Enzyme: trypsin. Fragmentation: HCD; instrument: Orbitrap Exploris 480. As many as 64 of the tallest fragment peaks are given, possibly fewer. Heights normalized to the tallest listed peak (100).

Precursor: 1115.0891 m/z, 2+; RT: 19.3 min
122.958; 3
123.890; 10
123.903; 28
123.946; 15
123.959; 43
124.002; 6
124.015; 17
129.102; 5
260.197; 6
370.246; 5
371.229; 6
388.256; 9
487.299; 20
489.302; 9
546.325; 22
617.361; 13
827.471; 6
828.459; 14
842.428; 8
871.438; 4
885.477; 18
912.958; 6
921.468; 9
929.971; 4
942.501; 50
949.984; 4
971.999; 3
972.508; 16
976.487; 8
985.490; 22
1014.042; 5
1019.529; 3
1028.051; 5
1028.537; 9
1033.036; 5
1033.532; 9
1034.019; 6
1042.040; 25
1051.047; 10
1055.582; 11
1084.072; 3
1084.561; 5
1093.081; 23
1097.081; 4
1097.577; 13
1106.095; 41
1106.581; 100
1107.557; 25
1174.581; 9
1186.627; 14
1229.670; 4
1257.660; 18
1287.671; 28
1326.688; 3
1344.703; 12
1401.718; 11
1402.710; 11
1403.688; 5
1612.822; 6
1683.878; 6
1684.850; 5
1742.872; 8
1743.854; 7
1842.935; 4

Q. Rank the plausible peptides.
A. TTKRPSGVDIMASGPNAGTQLK
Confidence: high, 99%

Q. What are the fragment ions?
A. {"y2 +LK": 260.197, "y3 +Q": 388.256, "y4 +T": 489.302, "y5 +G": 546.325, "y6 +A": 617.361, "y8 +PN": 828.459, "y9 +G": 885.477, "y10 +S": 972.508, "y12 +MA": 1174.581, "y13 +I": 1287.671, "y14 +D": 1402.710, "y18": 1742.872, "y19++ +R": 949.984, "y20++ +K": 1014.042, "b4": 487.299, "b8": 827.471, "b9 +D": 942.501, "b10 +I": 1055.582, "b11 +M": 1186.627, "b12 +A": 1257.660, "b13 +S": 1344.703, "b14 +G": 1401.718, "b16 +PN": 1612.822, "b17++ +A": 842.428, "b19++ +GT": 921.468, "b20++ +Q": 985.490, "b21++ +L": 1042.040, "y1-H2O": 129.102, "y3-H2O": 370.246, "y3-NH3": 371.229, "b13-H2O": 1326.688, "b19-NH3++": 912.958, "b20-H2O++": 976.487, "b21-H2O++": 1033.036, "b21-NH3++": 1033.532, "a12": 1229.670, "p-H2O++": 1106.095, "p-NH3++": 1106.581}

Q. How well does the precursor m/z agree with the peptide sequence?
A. The computed m/z is 1115.0864; the error is therefore +2.4 ppm.

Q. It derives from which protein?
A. exo-alpha-sialidase (Amuc_0625, B2UPI5), residues 187 to 208.

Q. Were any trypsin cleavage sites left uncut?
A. Uncut after K3; total 1.